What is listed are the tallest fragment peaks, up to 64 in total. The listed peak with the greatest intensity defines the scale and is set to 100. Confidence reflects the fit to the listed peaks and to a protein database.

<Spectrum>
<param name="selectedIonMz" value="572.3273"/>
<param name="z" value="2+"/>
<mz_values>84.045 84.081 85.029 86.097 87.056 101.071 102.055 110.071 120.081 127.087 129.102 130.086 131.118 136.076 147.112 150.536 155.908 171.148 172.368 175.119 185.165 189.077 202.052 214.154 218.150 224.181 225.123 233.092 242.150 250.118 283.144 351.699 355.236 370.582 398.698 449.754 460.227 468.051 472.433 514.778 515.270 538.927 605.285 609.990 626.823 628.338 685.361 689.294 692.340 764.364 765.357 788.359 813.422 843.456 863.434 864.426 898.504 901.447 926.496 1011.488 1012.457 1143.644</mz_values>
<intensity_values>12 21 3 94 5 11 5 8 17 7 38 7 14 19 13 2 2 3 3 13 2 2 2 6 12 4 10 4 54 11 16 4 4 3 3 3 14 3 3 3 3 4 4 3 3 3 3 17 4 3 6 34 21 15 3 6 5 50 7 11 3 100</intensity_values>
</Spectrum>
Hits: {"SGDRLVGQIAK": "98%"}
Modifications: none | Elemental formula: C48H86N16O16 | Error: -0.6 ppm | Matched intensity: 46% | Bonds covered: 5 of 10 | Measured neutral mass: 1142.640 Da
Matched peaks:
ion	m/z
Imm-Q-NH3	84.045
Imm-K-NH3	84.081
Imm-L/I	86.097
Imm-Q	101.071
y1-H2O	129.102
y1-NH3	130.086
y1	147.112
y2	218.150
b8-NH3 2+	398.698
b6	628.338
b7	685.361
b8	813.422
a9	898.504
b9	926.496
parent	1143.644

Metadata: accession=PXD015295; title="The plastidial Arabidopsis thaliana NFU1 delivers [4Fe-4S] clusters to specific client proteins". The biological source of the sample is Arabidopsis thaliana. The study examines which chloroplast iron-sulfur proteins receive [4Fe-4S] clusters from the Arabidopsis transfer protein NFU1. Sample details: material: seedlings; time: 14 days; extract: anti-GFP co-immunoprecipitate. The proteins underwent trypsin digestion. The experiment used Q Exactive as its mass spectrometer. Note that fragments of known charge are reported as if singly charged.